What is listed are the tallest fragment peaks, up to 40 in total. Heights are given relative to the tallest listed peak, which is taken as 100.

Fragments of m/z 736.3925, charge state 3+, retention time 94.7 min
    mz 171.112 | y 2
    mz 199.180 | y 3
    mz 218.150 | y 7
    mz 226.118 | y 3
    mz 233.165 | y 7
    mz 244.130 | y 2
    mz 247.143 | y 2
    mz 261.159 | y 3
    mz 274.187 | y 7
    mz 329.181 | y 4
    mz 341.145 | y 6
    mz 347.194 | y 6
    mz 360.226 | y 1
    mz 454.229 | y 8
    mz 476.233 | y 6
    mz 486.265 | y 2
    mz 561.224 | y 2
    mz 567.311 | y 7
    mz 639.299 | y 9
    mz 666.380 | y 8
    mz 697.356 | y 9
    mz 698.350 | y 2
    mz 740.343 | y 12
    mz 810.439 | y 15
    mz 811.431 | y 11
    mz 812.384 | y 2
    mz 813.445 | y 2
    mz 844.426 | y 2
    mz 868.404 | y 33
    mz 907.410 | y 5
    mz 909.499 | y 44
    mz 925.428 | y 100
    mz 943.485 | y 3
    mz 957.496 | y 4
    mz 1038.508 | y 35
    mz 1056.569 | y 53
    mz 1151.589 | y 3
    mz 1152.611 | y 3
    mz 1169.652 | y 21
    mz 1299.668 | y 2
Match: DKPQDIIVFIIGGATYEEAK
Posterior probability: 0.99
Elemental formula: C101H159N23O32 | Monoisotopic mass: 2206.1522 Da | Error: +1.6 ppm | Protein: Vacuolar protein sorting-associated protein 45 (SMACR_05365, A0A8S8ZLG8) | Protein positions: 524-543 | Organism: Sordaria macrospora | Order not shown by the fragments: D1-K2, P3-I6, G13-A14, A19-K20
Explained peaks:
    mz 171.112 | y 2 | ion internal IG
    mz 199.180 | y 3 | ion unknown
    mz 218.150 | y 7 | ion y2+
    mz 226.118 | y 3 | ion b2-H2O+
    mz 233.165 | y 7 | ion internal FI-CO
    mz 244.130 | y 2 | ion b2+
    mz 247.143 | y 2 | ion internal VF
    mz 261.159 | y 3 | ion internal FI
    mz 274.187 | y 7 | ion unknown
    mz 329.181 | y 4 | ion y3-H2O+
    mz 341.145 | y 6 | ion internal PQD
    mz 347.194 | y 6 | ion y3+
    mz 360.226 | y 1 | ion internal IVF
    mz 454.229 | y 8 | ion internal PQDI
    mz 476.233 | y 6 | ion y4+
    mz 486.265 | y 2 | ion unknown
    mz 561.224 | y 2 | ion unknown
    mz 567.311 | y 7 | ion internal PQDII
    mz 639.299 | y 9 | ion y5+
    mz 666.380 | y 8 | ion internal PQDIIV
    mz 697.356 | y 9 | ion b6+
    mz 698.350 | y 2 | ion unknown
    mz 740.343 | y 12 | ion y6+
    mz 810.439 | y 15 | ion b7+
    mz 811.431 | y 11 | ion unknown
    mz 812.384 | y 2 | ion unknown
    mz 813.445 | y 2 | ion unknown
    mz 844.426 | y 2 | ion unknown
    mz 868.404 | y 33 | ion y8+
    mz 907.410 | y 5 | ion y9-H2O+
    mz 909.499 | y 44 | ion b8+
    mz 925.428 | y 100 | ion y9+
    mz 943.485 | y 3 | ion unknown
    mz 957.496 | y 4 | ion unknown
    mz 1038.508 | y 35 | ion y10+
    mz 1056.569 | y 53 | ion b9+
    mz 1151.589 | y 3 | ion y11+
    mz 1152.611 | y 3 | ion unknown
    mz 1169.652 | y 21 | ion b10+
    mz 1299.668 | y 2 | ion unknown

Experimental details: The sample comes from Sordaria macrospora. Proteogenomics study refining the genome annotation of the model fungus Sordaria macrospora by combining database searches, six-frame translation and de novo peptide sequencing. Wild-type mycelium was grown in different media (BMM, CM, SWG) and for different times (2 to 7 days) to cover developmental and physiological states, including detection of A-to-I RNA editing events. Recorded for this sample: strain: R19027 (wild type); genotype: wild type; genome: PRJNA391581; material: mycelium; time: 7 days; medium: BMM liquid medium; method: trypsin digestion, pH 8. The proteins underwent trypsin digestion.